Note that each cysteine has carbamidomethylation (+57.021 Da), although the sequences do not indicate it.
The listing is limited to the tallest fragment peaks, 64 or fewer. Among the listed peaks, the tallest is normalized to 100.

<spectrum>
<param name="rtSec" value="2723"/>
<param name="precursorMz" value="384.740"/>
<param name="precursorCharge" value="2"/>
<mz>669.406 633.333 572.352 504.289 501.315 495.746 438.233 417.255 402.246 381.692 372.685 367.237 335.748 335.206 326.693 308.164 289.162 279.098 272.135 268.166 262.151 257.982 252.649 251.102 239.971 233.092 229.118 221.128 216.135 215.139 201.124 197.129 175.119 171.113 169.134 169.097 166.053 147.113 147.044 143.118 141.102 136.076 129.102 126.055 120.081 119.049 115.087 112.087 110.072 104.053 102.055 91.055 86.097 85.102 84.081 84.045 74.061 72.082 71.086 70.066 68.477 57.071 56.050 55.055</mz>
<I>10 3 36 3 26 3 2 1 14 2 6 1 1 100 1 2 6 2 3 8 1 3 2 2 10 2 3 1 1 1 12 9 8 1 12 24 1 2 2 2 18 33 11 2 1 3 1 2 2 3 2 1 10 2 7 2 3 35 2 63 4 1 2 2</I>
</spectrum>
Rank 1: VPKATPR (40%); else VPAKTPR (10%)
Two adjacent residues could be the other way round.
Neutral mass: 767.465 Da
What each peak is (top candidate): 70.07 -> P immonium, 72.08 -> V immonium, 74.06 -> T immonium, 84.08 -> K-17 immonium, 112.09 -> R-17 immonium, 169.13 -> a2, 175.12 -> y1, 197.13 -> b2, 326.69 -> y6-17^2+, 335.21 -> y6^2+, 572.35 -> y5, 669.41 -> y6

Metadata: Organism: Staphylococcus aureus. Recorded for this sample: material: cytoplasmic proteins; method: label-free nanoLC-MS/MS. Enzyme used for proteolysis: trypsin.